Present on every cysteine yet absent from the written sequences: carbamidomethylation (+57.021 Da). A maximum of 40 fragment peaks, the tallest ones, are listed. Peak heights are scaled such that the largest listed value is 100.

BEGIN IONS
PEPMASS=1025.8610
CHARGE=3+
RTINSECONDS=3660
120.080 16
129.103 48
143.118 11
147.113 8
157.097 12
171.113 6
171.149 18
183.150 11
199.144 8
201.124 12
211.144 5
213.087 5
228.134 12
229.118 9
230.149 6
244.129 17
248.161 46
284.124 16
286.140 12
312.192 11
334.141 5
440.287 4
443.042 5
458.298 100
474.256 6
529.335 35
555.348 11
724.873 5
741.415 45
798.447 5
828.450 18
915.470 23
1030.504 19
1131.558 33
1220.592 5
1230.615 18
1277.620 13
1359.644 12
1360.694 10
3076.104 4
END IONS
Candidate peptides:
- VVDKINQM(ox)FEGLGLGVEVTDSSPDAPITK, probability 99%
Modified residues: oxidation on M8; Elemental formula: C134H219N33O47S; Theoretical neutral mass: 3074.5482 Da; Error: +4.2 ppm; Bond coverage: 14 of 28; Source protein: VpsA (A0A191VM26); Position in protein: 75-103; Precursor neutral mass: 3074.561 Da
What each peak is: 120.080 F immonium; 129.103 y1-H2O; 143.118 GL-CO internal; 147.113 y1; 157.097 GV internal; 171.113 GL internal; 171.149 a2; 183.150 PI-CO internal; 199.144 b2; 201.124 VT internal; 211.144 PI internal; 213.087 PD internal; 228.134 IN internal; 229.118 VE internal; 230.149 y2-H2O; 244.129 DK internal; 248.161 y2; 284.124 PDA internal; 286.140 GVE internal; 312.192 PIT internal; 334.141 FEG internal; 440.287 y4-H2O; 458.298 y4; 529.335 y5; 555.348 b5; 741.415 y7; 828.450 y8; 915.470 y9; 1030.504 y10; 1131.558 y11; 1220.592 b10; 1230.615 y12; 1277.620 b11

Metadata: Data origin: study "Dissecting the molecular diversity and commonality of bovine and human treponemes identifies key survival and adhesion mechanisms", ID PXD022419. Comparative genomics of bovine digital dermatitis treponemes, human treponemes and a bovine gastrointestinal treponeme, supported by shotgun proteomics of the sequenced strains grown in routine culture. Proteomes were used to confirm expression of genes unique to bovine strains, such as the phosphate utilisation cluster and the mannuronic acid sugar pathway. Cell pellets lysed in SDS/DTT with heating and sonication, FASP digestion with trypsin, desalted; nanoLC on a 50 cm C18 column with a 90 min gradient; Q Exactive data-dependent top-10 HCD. Conditions of this sample: material: cell pellet. Proteolysis: trypsin. The experiment used Q Exactive as its mass spectrometer.